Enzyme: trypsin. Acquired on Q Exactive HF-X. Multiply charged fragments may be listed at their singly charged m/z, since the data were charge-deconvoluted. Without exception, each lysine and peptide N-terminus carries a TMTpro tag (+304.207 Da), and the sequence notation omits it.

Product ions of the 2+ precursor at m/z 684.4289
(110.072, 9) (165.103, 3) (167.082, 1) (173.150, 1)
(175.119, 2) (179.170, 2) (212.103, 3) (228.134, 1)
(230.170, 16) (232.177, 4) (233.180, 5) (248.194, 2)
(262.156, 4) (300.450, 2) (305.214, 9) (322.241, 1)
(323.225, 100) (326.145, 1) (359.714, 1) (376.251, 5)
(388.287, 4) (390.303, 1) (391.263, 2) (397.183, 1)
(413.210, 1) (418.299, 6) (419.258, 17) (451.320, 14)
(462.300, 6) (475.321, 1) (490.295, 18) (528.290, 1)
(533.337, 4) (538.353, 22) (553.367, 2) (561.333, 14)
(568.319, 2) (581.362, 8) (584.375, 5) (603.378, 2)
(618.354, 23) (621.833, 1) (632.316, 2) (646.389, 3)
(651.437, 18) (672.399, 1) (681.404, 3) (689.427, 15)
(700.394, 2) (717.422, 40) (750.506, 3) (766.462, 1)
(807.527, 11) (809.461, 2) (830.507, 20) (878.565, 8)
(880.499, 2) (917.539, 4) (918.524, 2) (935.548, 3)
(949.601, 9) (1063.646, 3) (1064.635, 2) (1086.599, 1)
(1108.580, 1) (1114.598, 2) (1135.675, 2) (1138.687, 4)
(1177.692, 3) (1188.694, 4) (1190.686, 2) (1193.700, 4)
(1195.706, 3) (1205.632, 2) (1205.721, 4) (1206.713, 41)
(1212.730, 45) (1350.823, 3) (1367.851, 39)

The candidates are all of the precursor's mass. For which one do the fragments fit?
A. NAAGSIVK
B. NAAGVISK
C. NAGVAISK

Answer: B (NAAGVISK).

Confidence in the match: 0.99
Peak annotations:
m/z 228.134: internal AGV
m/z 305.214: whole tag
m/z 391.263: a1
m/z 419.258: b1
m/z 451.320: y1
m/z 462.300: a2
m/z 490.295: b2
m/z 533.337: a3
m/z 538.353: y2
m/z 561.333: b3
m/z 618.354: b4
m/z 651.437: y3
m/z 689.427: a5
m/z 700.394: b5-NH3
m/z 717.422: b5
m/z 750.506: y4
m/z 807.527: y5
m/z 830.507: b6
m/z 878.565: y6
m/z 917.539: b7
m/z 949.601: y7
m/z 1367.851: precursor